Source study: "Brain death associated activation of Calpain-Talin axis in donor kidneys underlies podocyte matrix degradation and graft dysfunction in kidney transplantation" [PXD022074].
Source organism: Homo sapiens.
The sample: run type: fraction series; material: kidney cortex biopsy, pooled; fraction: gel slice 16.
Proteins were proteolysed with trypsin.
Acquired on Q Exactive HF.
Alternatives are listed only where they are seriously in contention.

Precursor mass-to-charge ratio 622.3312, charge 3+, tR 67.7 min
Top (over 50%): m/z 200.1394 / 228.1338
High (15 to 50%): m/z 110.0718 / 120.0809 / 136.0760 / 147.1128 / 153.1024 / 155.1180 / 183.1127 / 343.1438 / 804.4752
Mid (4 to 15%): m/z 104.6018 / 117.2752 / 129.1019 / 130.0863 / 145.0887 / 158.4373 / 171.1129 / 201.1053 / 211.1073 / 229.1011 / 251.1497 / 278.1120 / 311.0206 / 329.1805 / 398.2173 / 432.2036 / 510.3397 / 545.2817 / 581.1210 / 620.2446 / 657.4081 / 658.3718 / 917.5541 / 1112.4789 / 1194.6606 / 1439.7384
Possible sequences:
1. NLTPMNYNIFFHLLK - 99%
Formula: C89H133N21O21S; Theoretical neutral mass: 1863.9706 Da; Intensity explained: 78%; Cleavages seen: 9 of 14; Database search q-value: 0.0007; Precursor neutral mass: 1863.972 Da; Order not shown by the fragments: N1-L2, M5-N6, Y7-N8, H12-L14
Marked peaks: y1 at 147.1128, y4 at 510.3397, y5 at 657.4081, y6 at 804.4752, y7 at 917.5541, y9 at 1194.6606, y11 at 1439.7384, b2 at 228.1338, b3 at 329.1805, y1-H2O at 129.1019, y1-NH3 at 130.0863, b2-NH3 at 211.1073, a2 at 200.1394, int(PM-CO) at 201.1053, int(PM) at 229.1011, int(HL) at 251.1497, int(NY) at 278.1120, int(PMN) at 343.1438, int(FHL) at 398.2173, int(FFH) at 432.2036, int(IFFH) at 545.2817, int(PMNYN) at 620.2446, H immonium at 110.0718, F immonium at 120.0809, Y immonium at 136.0760